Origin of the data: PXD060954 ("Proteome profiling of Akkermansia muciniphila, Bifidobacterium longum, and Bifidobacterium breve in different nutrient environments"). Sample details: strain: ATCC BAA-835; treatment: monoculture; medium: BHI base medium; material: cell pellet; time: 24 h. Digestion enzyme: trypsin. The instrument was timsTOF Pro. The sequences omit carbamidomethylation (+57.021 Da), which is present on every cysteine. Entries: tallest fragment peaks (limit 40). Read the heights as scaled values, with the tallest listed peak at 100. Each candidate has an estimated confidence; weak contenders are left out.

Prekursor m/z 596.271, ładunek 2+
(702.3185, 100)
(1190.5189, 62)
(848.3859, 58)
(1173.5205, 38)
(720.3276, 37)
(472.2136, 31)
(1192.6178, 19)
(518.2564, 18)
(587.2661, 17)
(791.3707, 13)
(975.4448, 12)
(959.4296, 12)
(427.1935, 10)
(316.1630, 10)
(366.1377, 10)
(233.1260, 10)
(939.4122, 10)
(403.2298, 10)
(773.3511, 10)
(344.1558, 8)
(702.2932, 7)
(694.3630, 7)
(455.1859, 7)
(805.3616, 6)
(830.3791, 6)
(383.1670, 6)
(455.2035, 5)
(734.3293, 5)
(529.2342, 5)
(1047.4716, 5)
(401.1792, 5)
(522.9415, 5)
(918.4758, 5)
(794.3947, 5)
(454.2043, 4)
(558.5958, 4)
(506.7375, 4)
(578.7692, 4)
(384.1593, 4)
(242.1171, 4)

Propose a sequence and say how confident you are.
SGAQGAW(ox)DIDR
Reliability: probable

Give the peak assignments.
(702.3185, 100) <y5-H2O>
(1190.5189, 62) <?>
(848.3859, 58) <y7>
(1173.5205, 38) <?>
(720.3276, 37) <y5>
(472.2136, 31) <b6>
(1192.6178, 19) <?>
(518.2564, 18) <y4>
(587.2661, 17) <precursor-H2O++>
(791.3707, 13) <y6>
(975.4448, 12) <?>
(959.4296, 12) <y8-NH3>
(427.1935, 10) <?>
(316.1630, 10) <a4>
(366.1377, 10) <?>
(233.1260, 10) <?>
(939.4122, 10) <?>
(403.2298, 10) <y3>
(773.3511, 10) <y6-H2O>
(344.1558, 8) <b4>
(702.2932, 7) <?>
(694.3630, 7) <?>
(455.1859, 7) <b6-NH3>
(805.3616, 6) <?>
(830.3791, 6) <y7-H2O>
(383.1670, 6) <b5-H2O>
(455.2035, 5) <?>
(734.3293, 5) <?>
(529.2342, 5) <?>
(1047.4716, 5) <y9>
(401.1792, 5) <b5>
(522.9415, 5) <?>
(918.4758, 5) <?>
(794.3947, 5) <?>
(454.2043, 4) <b6-H2O>
(558.5958, 4) <?>
(506.7375, 4) <?>
(578.7692, 4) <?>
(384.1593, 4) <?>
(242.1171, 4) <?>

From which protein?
Uncharacterized protein (Amuc_1127, B2UR68), residues 107 to 117.